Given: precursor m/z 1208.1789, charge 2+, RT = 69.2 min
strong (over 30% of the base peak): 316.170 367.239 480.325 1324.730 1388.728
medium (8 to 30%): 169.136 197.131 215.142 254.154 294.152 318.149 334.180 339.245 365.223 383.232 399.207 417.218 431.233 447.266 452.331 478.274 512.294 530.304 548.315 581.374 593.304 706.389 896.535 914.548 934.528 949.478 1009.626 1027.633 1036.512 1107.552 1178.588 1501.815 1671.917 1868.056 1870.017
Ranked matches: {"FSVLTPVGLLPIAASGADIDALM(+15.99)K": "fairly high", "FSVLTPVGLLPIAASGADIDSLMK": "very low"}
Elemental formula: C110H183N25O33S
Theoretical neutral mass: 2414.3131 Da
Precursor error: +12.5 ppm
Share of listed intensity explained: 80%
Bonds covered: 14 of 23
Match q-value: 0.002
Measured neutral mass: 2414.343 Da
Matched peaks for the first candidate:
- internal PV-CO, 169.136
- internal PV, 197.131
- internal LT, 215.142
- internal PVG, 254.154
- y2, 294.152
- b3-H2O, 316.170
- b3, 334.180
- internal PVGL, 367.239
- b4, 447.266
- y4, 478.274
- internal PVGLL, 480.325
- b5-H2O, 530.304
- b5, 548.315
- y5, 593.304
- y6, 706.389
- b9-H2O, 896.535
- b9, 914.548
- y19++, 934.528
- y9, 949.478
- b10-H2O, 1009.626
- b10, 1027.633
- y10, 1036.512
- y11, 1107.552
- y12, 1178.588
- y14-CH4SO, 1324.730
- y14, 1388.728
- y15, 1501.815
- y17, 1671.917
- y19, 1868.056

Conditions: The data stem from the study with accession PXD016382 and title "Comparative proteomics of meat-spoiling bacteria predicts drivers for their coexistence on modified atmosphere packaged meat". Conditions of this sample: material: bacterial cells; medium: meat simulation medium; time: exponential growth phase. Proteins were proteolysed with trypsin. Peptides were fragmented with HCD and the spectra were recorded on Q Exactive HF-X.